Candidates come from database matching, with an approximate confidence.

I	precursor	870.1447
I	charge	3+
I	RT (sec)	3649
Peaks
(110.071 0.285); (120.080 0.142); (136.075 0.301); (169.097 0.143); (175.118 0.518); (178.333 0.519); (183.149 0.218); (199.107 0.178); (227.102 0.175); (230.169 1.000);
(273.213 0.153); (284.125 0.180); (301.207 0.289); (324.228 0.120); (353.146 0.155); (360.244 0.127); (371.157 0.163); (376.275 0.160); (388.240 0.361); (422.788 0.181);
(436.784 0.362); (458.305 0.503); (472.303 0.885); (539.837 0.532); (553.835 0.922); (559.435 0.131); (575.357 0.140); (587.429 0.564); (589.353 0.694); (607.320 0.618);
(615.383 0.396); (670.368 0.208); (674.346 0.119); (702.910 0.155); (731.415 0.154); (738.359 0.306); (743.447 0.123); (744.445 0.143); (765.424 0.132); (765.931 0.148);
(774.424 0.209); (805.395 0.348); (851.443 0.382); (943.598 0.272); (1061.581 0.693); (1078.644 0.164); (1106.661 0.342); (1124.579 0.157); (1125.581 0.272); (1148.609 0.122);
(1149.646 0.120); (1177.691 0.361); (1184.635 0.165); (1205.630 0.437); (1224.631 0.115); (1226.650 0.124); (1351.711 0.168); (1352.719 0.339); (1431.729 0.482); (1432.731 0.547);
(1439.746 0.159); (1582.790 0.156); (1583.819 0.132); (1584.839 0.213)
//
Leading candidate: [TMT6plex]-K[TMT6plex]PSTAYAPEGSPILMPAYTR (confident)
PTMs: a TMT 6/10/11-plex tag on the N-terminus and a TMT 6/10/11-plex tag on K1
Molecular formula: C113[13C]8H192N26[15N]2O33S
Monoisotopic mass: 2607.4136 Da
Mass error: -0.5 ppm
Share of listed intensity explained: 60%
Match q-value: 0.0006
Precursor neutral mass: 2607.412 Da
Order not shown by the fragments: P2-T4, P8-E9, P12-I13, P16-T19
Marked peaks: immonium Y 136.08 | int(AP) 169.10 | y1 175.12 | int(PE-CO) 199.11 | int(PE) 227.10 | intact tag 230.17 | int(PEG) 284.13 | int(PIL) 324.23 | int(PEGS) 371.16 | b4++ 436.78 | b5++ 472.30 | b6++ 553.84 | a1 559.44 | b1 587.43 | b7++ 589.35 | y5 607.32 | y6 738.36 | b11-H2O++ 765.42 | b11-H2O++ isotope 765.93 | b11++ 774.42 | y7 851.44 | b5 943.60 | y9 1061.58 | b6 1106.66 | y10 1148.61 | b7 1177.69 | y11 1205.63 | y13 1431.73 | y13 isotope 1432.73

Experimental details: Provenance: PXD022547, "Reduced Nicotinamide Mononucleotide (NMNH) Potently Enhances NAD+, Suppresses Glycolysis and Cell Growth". Derived from Homo sapiens. Sample details: material: cultured cells. The digest was prepared with trypsin. Measured on Orbitrap Fusion Lumos (HCD).